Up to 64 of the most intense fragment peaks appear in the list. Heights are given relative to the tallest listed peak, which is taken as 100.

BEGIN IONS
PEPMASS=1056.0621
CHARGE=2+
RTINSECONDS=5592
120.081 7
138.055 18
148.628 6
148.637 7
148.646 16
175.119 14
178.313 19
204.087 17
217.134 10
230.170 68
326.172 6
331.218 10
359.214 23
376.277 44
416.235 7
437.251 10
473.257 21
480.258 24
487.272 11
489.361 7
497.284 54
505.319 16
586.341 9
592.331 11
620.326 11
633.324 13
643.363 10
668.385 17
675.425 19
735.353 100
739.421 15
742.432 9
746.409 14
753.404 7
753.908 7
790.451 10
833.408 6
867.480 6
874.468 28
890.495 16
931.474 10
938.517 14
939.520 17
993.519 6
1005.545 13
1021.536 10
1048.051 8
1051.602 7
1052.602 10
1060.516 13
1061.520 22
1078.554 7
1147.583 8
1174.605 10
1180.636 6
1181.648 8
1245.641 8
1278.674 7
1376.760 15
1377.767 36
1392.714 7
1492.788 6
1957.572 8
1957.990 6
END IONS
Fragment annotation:
376.277,y1 +K[TMT6plex]
505.319,y2 +E
668.385,y3 +Y
739.421,y4 +A
867.480,y5 +Q
938.517,y6 +A
1051.602,y7 +I
1180.636,y8 +E
1376.760,y10 +PV
359.214,b1 +[TMT6plex]-E
473.257,b2 +N
620.326,b3 +F
735.353,b4 +D
931.474,b6 +PV
1060.516,b7 +E
331.218,a1
592.331,a3
326.172,int PVE
120.081,imm. F
230.170,whole tag
1181.648,y8 13C
Top candidate: [TMT6plex]-ENFDPVEIAQAYEK[TMT6plex] 99%
Modifications: a TMT 6/10/11-plex tag on the N-terminus and a TMT 6/10/11-plex tag on K14
Chemical formula: C90[13C]8H149N19[15N]2O30
Monoisotopic mass: 2110.0988 Da
Explained intensity: 43%
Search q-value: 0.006
Measured neutral mass: 2110.110 Da
Stretches of unproven order: P5-V6

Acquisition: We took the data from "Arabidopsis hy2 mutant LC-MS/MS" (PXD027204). The sample originates from Arabidopsis thaliana. Experimental condition: strain: Col-4; material: seedlings; genotype: wild type; medium: half-strength Murashige and Skoog, 1% sucrose, agar; fraction: 5. Digestion of the proteins employed trypsin. MS/MS on Orbitrap Fusion Lumos, fragmentation by HCD.